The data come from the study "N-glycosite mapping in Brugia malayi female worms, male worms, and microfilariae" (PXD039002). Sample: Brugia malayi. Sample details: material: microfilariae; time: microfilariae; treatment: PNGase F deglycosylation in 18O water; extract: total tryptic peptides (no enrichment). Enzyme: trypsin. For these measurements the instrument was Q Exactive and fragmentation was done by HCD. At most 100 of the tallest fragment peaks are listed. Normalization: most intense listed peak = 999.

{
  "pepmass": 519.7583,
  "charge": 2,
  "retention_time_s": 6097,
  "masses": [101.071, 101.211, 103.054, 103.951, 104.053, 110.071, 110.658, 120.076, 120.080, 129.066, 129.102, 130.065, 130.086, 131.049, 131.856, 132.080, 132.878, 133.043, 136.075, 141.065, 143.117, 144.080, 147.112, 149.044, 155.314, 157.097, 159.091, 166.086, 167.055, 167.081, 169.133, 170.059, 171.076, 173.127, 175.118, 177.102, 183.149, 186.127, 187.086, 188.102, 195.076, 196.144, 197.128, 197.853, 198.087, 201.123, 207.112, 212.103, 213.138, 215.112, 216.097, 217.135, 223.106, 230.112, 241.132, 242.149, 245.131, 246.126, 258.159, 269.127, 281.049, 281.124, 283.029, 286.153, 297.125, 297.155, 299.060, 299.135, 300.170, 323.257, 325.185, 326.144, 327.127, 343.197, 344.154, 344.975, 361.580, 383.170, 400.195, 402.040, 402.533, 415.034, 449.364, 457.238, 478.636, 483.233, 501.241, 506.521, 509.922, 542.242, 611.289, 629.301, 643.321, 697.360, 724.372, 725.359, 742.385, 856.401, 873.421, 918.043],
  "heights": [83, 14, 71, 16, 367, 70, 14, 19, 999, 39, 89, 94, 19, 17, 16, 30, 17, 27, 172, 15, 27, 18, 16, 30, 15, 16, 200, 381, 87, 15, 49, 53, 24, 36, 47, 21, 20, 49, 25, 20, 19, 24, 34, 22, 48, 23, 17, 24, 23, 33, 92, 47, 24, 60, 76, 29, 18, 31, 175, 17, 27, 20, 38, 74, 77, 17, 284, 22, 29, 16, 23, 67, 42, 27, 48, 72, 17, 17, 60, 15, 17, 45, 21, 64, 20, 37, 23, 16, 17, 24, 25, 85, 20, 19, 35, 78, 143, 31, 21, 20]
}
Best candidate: WVNTQLMF, probability 0.99
Modified residues: none | Molecular formula: C49H71N11O12S | Theoretical neutral mass: 1037.5004 Da | Explained intensity: 59% | Bonds covered: 6 of 7 | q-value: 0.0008 | Protein: Alpha-1,4 glucan phosphorylase (bma-pygl-1, A0A0K0JKZ9) | Termini: one end was not made by the enzyme
Matched peaks: 101.071 = immonium Q, 104.053 = immonium M, 120.080 = immonium F, 159.091 = immonium W, 166.086 = y1, 188.102 = int NT-CO, 198.087 = int NT-H2O, 212.103 = int TQ-H2O, 216.097 = int NT, 217.135 = int LM-CO, 230.112 = int TQ, 242.149 = int QL, 245.131 = int LM, 258.159 = a2, 286.153 = b2, 297.125 = y2, 325.185 = int TQL-H2O, 326.144 = int NTQ-H2O, 343.197 = int TQL, 344.154 = int NTQ, 383.170 = b3-NH3, 400.195 = b3, 457.238 = int NTQL, 483.233 = b4-H2O, 501.241 = b4, 611.289 = b5-H2O, 629.301 = b5, 724.372 = b6-H2O, 725.359 = b6-NH3, 742.385 = b6, 856.401 = b7-NH3, 873.421 = b7